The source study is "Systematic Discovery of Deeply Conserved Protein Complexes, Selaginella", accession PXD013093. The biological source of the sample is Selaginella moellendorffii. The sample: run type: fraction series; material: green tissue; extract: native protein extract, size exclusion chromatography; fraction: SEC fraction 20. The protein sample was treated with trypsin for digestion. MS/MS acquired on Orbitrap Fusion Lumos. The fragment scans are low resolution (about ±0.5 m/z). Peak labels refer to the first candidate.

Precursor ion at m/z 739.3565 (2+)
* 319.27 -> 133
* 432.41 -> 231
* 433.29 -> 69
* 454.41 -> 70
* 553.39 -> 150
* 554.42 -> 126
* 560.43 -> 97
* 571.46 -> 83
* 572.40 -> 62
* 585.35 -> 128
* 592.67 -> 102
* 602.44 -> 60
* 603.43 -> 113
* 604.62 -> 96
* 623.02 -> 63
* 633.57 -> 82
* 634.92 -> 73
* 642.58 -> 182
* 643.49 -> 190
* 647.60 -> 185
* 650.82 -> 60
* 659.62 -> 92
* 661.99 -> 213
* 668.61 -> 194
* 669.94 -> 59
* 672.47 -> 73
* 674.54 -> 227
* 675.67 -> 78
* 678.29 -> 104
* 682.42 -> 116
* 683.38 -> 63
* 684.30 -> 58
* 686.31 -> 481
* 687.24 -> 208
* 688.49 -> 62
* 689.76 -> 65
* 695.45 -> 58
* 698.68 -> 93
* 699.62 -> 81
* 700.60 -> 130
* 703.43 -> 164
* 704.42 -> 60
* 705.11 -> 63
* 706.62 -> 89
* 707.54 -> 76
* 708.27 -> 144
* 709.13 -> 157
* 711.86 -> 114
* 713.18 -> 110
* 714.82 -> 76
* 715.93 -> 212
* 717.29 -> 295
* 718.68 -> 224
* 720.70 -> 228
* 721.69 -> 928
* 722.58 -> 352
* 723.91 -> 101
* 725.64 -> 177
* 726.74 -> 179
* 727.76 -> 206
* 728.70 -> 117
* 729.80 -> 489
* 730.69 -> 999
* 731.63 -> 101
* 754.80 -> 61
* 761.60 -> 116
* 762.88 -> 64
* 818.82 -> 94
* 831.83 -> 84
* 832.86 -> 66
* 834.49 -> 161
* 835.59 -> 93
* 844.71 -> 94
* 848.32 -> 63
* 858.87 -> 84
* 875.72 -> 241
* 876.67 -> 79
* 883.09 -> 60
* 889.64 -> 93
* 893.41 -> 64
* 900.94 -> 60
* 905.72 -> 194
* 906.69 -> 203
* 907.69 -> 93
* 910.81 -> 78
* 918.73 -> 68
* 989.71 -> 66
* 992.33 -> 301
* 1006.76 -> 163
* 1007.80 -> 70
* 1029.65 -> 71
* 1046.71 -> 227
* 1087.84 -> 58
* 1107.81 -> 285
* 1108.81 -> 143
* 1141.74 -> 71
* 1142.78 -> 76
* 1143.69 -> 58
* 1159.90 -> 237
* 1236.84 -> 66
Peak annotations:
730.69  parent-H2O²⁺
1107.81  y10
875.72  y8
1159.90  b11
432.41  y4
1046.71  b10
668.61  y12²⁺
647.60  y6
1006.76  y9
1108.81  y10 13C
319.27  y3
700.60  b7-NH3
585.35  b6-H2O
761.60  y7
603.43  b6
560.43  y5
876.67  y8 13C
1142.78  b11-NH3
1029.65  b10-NH3
1141.74  b11-H2O
1007.80  y9 13C
454.41  b5-H2O
433.29  y4 13C
918.73  b9
1236.84  y11
989.71  y9-NH3
1143.69  b11-NH3 13C
Proposed peptides:
  AAVETMNNSQLGSR (0.99)
Mods: none; Elemental formula: C58H100N20O23S; Monoisotopic mass: 1476.6991 Da; Precursor mass error: -0.4 ppm; Intensity explained: 30%; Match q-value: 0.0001; Observed mass: 1476.698 Da; Order not shown by the fragments: G12-R14